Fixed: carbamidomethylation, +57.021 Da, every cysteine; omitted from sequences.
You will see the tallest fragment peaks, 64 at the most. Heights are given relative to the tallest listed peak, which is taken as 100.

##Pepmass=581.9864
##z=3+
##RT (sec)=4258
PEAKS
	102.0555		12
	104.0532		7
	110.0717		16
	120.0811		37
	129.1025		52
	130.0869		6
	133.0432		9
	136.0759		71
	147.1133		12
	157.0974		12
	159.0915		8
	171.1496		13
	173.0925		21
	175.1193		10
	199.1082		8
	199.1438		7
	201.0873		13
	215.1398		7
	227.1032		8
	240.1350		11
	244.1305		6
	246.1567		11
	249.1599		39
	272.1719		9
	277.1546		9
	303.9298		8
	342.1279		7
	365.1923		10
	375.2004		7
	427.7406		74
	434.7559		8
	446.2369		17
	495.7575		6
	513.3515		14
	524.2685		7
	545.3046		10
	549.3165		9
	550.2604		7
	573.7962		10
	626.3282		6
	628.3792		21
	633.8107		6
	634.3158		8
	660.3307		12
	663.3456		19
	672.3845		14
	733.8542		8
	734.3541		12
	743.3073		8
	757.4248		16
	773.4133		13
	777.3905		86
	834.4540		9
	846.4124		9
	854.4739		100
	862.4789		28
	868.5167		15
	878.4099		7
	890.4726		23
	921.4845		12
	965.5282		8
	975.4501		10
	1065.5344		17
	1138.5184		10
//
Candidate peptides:
  ERYTINIPEDLKPR, 0.99
Modified residues: none
Elemental formula: C77H126N22O24
Precursor mass error: +3.3 ppm
Measured neutral mass: 1742.937 Da
Residues the ladder does not order: E1-T4, L11-K12
Fragment matches: y1 (175.12), y2 (272.17), y4 (513.35), y5 (628.38), y6 (757.42), y7 (854.47), y7^2 (427.74), b4 (550.26), b5 (663.35), b6 (777.39), b7 (890.47), a1 (102.06), a7 (862.48), internal PE-28 (199.11), internal TI (215.14), internal PE (227.10), internal PED (342.13), immonium Y (136.08)
Looks chimeric with: YLAEKYEWDVAEAR (3+), giving y2 (246.16), b2 (277.15), y3 (375.20), y4 (446.24), y5 (545.30), y6 (660.33), y7 (846.41), y8 (975.45), y9 (1138.52)

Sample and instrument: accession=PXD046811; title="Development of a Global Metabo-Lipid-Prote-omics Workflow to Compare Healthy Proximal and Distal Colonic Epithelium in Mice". organism=Mus musculus. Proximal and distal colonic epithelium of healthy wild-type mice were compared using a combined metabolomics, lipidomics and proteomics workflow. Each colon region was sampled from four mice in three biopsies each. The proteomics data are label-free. The sample: genotype: wild type; health: healthy. Proteins were digested with trypsin. Run on Q Exactive HF-X, fragmented with HCD.